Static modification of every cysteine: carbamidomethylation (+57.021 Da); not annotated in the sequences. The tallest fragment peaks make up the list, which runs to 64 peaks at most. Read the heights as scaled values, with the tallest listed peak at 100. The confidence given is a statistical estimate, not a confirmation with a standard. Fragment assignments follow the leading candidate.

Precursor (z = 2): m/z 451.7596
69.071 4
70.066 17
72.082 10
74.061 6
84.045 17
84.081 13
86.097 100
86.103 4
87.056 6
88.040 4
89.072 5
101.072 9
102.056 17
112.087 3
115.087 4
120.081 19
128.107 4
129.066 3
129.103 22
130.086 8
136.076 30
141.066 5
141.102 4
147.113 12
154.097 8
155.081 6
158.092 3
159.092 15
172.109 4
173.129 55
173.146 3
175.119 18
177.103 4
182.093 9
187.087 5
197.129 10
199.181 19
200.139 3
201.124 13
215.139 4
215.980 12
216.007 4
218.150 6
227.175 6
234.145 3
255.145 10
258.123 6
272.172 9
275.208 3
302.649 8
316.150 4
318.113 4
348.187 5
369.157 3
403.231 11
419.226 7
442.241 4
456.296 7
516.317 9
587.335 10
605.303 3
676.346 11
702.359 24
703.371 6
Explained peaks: 147.113 [y1 +K], 234.145 [y2 +S], 348.187 [y3 +N], 419.226 [y4 +A], 605.303 [y5 +W], 676.346 [y6 +A], 227.175 [b2 +IL], 129.103 [y1-H2O], 130.086 [y1-NH3], 199.181 [a2], 442.241 [internal-LAWA], 84.081 [imm K-NH3], 86.097 [imm L/I], 87.056 [imm N], 159.092 [imm W]
Proposed sequence: ILAWANSK - 99%
Chemical formula: C42H67N11O11
Theoretical neutral mass: 901.5022 Da
Explained intensity: 35%
Cleavages seen: 6 of 7
Protein: Filamin (EmuJ_000859700, A0A068YFL8)
Residues: 149-156
Neutral mass: 901.505 Da
Residues the ladder does not order: none

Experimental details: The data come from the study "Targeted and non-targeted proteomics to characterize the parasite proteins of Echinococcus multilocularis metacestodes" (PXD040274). The specimen is from Echinococcus multilocularis. Experimental condition: material: metacestode vesicle tissue; method: nanoLC C18, Q Exactive, data-dependent label-free. Proteins were digested with trypsin. Note that fragmentation was by HCD.